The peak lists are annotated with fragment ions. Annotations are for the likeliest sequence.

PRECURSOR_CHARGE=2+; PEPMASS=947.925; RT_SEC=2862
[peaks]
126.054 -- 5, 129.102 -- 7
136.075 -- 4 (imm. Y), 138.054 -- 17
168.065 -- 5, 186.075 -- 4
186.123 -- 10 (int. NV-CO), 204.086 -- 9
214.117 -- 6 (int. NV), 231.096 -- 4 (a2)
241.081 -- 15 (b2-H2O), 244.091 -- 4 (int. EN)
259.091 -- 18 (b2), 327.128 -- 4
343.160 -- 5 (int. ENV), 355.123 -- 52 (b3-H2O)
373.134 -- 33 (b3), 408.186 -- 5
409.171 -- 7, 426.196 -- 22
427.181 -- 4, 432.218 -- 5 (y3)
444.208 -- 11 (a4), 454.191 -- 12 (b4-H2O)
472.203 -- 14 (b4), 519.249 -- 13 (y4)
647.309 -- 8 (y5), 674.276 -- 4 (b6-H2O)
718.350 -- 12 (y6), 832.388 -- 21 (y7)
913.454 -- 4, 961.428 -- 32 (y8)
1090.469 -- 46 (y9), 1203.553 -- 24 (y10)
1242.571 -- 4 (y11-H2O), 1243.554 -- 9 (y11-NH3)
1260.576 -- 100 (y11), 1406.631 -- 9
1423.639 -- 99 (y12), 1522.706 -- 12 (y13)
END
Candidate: EENVYGLEENAQSRQE, secure, 99%
Modified residues: none
Calculated mass: 1893.8341 Da
Share of listed intensity explained: 85%
Backbone bonds with an ion: 12 of 15
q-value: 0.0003
Neutral mass: 1893.835 Da

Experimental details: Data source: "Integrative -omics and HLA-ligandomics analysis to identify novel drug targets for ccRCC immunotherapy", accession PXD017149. Organism of origin: Homo sapiens. Sample preparation did not include digestion with a protease. The spectra come from LTQ Orbitrap, and fragmentation was by HCD.